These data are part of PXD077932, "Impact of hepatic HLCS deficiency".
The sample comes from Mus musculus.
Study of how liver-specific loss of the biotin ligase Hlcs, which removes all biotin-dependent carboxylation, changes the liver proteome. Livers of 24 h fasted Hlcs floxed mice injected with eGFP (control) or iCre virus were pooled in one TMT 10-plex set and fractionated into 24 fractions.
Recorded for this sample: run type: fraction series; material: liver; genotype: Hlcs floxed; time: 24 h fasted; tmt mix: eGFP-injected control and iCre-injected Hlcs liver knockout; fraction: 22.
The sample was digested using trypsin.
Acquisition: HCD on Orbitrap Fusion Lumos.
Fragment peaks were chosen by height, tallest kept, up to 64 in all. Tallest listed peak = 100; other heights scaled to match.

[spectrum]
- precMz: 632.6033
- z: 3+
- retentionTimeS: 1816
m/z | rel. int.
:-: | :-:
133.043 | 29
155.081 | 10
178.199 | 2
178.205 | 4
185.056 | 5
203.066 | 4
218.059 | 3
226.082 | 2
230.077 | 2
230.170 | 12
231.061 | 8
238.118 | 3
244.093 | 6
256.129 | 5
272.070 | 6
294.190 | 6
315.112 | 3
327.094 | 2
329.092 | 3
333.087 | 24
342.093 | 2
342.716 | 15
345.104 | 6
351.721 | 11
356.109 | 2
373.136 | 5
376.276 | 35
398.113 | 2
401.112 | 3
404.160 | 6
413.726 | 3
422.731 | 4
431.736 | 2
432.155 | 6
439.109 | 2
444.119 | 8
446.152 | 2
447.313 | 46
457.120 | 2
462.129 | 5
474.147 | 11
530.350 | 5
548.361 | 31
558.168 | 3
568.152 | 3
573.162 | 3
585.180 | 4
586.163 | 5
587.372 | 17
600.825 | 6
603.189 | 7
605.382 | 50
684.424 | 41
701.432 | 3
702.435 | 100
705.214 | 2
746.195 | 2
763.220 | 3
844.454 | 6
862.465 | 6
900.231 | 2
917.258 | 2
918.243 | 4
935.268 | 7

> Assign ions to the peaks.
702.435 y5+, 605.382 y4+, 447.313 y2+, 684.424 y5-H2O+, 376.276 y1+, 548.361 y3+, 133.043 immonium C(cam), 333.087 internal C[Carbamidomethyl]GD, 587.372 y4-H2O+, 342.716 y5-H2O++, 230.170 cleaved tag, 351.721 y5++, 474.147 b4+, 155.081 internal PG, 231.061 b2+, 603.189 b5+, 935.268 b8+, 244.093 internal NE, 345.104 b3+, 862.465 y6+, 294.190 y4-H2O++, 432.155 internal C[Carbamidomethyl]GDV, 844.454 y6-H2O+, 462.129 internal EC[Carbamidomethyl]GD, 373.136 internal NEE, 586.163 b5-NH3+, 530.350 y3-H2O+, 256.129 internal PGT, 585.180 b5-H2O+, 203.066 a2+, 422.731 y6-H2O++, 918.243 b8-NH3+, 218.059 internal C[Carbamidomethyl]G, 763.220 b6+, 238.118 internal PGT-H2O, 315.112 internal C[Carbamidomethyl]PG, 446.152 a4+, 327.094 b3-H2O+, 917.258 b8-H2O+, 457.120 b4-NH3+, 226.082 internal NE-H2O, 431.736 y6++, 746.195 b6-NH3+, 230.077 internal DN

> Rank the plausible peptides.
DDNEEC[Carbamidomethyl]GDVC[Carbamidomethyl]PGTAK[TMT6plex] [99%]

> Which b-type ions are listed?
b2, b3, b4, b5, b6 and b8.

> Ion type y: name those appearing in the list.
y1, y2, y3, y4, y5 and y6.

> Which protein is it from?
Insulin receptor (Insr, P15208), residues 177 to 191.